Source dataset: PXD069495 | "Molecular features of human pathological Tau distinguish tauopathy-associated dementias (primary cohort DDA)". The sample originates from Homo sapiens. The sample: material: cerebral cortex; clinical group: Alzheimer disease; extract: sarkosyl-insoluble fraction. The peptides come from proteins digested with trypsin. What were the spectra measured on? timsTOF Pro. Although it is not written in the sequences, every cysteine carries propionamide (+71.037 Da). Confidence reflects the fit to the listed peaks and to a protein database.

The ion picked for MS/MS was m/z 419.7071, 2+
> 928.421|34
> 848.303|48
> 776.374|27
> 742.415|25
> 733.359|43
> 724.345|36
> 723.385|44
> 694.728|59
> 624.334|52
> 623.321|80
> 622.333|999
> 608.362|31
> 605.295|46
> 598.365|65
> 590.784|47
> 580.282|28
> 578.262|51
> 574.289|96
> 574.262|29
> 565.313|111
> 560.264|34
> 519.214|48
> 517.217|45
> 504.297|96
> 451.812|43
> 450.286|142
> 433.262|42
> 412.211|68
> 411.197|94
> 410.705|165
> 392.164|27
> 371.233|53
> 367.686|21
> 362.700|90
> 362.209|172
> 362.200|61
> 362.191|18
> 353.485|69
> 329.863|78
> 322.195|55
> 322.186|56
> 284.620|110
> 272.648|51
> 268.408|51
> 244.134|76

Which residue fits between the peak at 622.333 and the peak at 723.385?
Here the gap is 101.052, a match for threonine (T) with its residue mass of 101.048.

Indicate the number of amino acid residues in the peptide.
Peptide length = 7 residues.

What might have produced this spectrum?
DTGDKFR (0.98)

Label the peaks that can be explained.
[(322.19, "y2"), (362.19, "y6^2"), (410.71, "precursor-H2O^2"), (411.20, "precursor-NH3^2"), (433.26, "y3-NH3"), (450.29, "y3"), (517.22, "b5"), (565.31, "y4"), (605.30, "y5-NH3"), (622.33, "y5"), (723.39, "y6")]

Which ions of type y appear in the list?
y2, y3, y4, y5 and y6.

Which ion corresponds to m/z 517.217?
The peak at m/z 517.217 is b5: the first 5 residues (DTGDK), charge 1+.

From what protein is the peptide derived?
Spectrin beta chain, non-erythrocytic 1 (SPTBN1, Q01082), residues 1909 to 1915.

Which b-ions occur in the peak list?
b5.